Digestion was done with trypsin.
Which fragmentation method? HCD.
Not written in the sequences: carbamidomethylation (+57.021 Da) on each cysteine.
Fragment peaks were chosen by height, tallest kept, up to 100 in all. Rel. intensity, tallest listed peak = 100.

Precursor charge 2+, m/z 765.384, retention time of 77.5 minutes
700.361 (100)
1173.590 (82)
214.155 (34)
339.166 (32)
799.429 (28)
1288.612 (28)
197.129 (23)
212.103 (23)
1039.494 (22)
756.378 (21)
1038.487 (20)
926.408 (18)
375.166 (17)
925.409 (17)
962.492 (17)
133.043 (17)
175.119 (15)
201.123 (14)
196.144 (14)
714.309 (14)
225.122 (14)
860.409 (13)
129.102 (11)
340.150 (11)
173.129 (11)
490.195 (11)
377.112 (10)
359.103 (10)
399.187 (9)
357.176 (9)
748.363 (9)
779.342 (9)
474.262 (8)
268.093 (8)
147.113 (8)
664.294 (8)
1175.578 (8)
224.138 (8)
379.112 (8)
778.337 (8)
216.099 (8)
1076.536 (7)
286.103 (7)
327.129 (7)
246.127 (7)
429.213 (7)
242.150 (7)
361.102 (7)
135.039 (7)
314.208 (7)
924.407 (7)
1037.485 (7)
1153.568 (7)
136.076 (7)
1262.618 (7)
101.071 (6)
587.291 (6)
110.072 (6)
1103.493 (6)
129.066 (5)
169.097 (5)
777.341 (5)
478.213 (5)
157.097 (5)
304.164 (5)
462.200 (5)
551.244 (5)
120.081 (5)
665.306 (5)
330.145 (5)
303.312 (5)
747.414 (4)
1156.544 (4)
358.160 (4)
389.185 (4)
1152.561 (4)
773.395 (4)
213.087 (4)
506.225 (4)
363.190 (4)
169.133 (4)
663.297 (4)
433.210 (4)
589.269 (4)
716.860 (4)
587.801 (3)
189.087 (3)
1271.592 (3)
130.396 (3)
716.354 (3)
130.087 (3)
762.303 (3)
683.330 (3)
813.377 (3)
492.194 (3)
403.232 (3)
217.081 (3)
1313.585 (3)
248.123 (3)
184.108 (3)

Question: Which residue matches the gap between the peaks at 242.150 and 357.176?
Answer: With a residue mass of 115.027, aspartate (D) matches the gap of 115.026.

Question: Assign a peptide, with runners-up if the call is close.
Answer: QIDPNYVPEAVER (confidence 99%)

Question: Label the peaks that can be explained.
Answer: a1 (101.071), imm(Y) (136.076), VP-28 internal (169.133), y1 (175.119), PN-28 internal (184.108), VP internal (197.129), PN internal (212.103), DP internal (213.087), a2 (214.155), b2-18 (224.138), b2-17 (225.122), b2 (242.150), y2 (304.164), DPN internal (327.129), b3-18 (339.166), b3-17 (340.150), b3 (357.176), PNY internal (375.166), y3 (403.232), y4 (474.262), DPNY internal (490.195), b5-17 (551.244), y10^2 (587.291), y6-17 (683.330), y6 (700.361), b6-17 (714.309), prec-18^2 (756.378), y7 (799.429), b7-17 (813.377), y8 (962.492), b9-18 (1038.487), b9-18+i (1039.494), y9 (1076.536), y10 (1173.590), y11-17 (1271.592), y11 (1288.612)